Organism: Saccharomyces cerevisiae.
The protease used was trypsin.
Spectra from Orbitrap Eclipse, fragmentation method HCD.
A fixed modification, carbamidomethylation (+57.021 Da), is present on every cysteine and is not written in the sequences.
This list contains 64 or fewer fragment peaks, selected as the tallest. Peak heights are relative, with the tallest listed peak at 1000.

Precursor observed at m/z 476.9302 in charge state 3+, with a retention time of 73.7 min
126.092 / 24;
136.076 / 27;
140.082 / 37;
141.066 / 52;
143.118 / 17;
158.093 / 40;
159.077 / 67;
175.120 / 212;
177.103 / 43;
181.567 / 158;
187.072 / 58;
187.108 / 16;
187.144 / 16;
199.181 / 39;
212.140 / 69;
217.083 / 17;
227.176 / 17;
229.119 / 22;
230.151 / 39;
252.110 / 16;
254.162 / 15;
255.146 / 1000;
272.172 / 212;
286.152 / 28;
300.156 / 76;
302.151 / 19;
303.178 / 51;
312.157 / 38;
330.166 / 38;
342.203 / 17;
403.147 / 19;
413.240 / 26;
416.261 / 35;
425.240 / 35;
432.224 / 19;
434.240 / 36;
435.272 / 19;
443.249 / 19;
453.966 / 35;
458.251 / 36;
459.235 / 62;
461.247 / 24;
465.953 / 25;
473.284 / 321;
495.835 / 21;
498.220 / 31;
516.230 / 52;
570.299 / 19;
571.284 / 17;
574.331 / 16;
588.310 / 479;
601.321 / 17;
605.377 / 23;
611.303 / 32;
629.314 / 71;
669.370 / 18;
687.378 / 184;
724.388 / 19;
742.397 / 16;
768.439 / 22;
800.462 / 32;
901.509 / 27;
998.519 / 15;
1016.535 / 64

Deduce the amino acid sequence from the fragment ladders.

A precursor at m/z 476.9302 with charge 3+ means a neutral mass of 1427.769 Da.

y series, C-terminal end first, starting from the mass of water plus a proton (19.018):
y1 175.120: +156.102 = R
y2 303.178: +128.058 = Q
y3 416.261: +113.083 = L/I
y4 473.284: +57.023 = G
y5 588.310: +115.026 = D
y6 687.378: +99.068 = V
y7 800.462: +113.084 = L/I
y8 901.509: +101.047 = T
y9 1016.535: +115.026 = D
What remains between the final y ion and the whole peptide (MH+)? 412.24 = a gap, not read here

For the b series, read from the N-terminus and start from a proton (1.007):
b 187.072: +186.065 = a gap (could be W, or A + D, or E + G, in either order)
b 300.156: +113.084 = L/I
b 413.240: +113.084 = L/I
b 629.314: +216.074 = a gap (could be D + T, or E + S, in either order)
b 742.397: +113.083 = L/I

From these steps alone: {186.065}LLDTLVDGLQR. L stands for leucine or isoleucine, which have the same mass.

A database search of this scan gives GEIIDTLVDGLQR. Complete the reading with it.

186.065: GE, 186.064 by calculation
Whole peptide: calculated 1427.762 Da, measured 1427.769.

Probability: 99%
Labelled peaks: 158.093: y1-NH3, 159.077: a2, 175.120: y1, 187.072: b2, 199.181: internal-II-CO, 217.083: internal-DT, 227.176: internal-II, 229.119: internal-ID, 286.152: y2-NH3, 300.156: b3, 303.178: y2, 312.157: internal-IDT-H2O, 330.166: internal-IDT, 342.203: internal-IID, 413.240: b4, 416.261: y3, 443.249: internal-IIDT, 473.284: y4, 570.299: y5-H2O, 571.284: y5-NH3, 588.310: y5, 601.321: a6, 611.303: b6-H2O, 629.314: b6, 669.370: y6-H2O, 687.378: y6, 724.388: b7-H2O, 742.397: b7, 800.462: y7, 901.509: y8, 998.519: y9-H2O, 1016.535: y9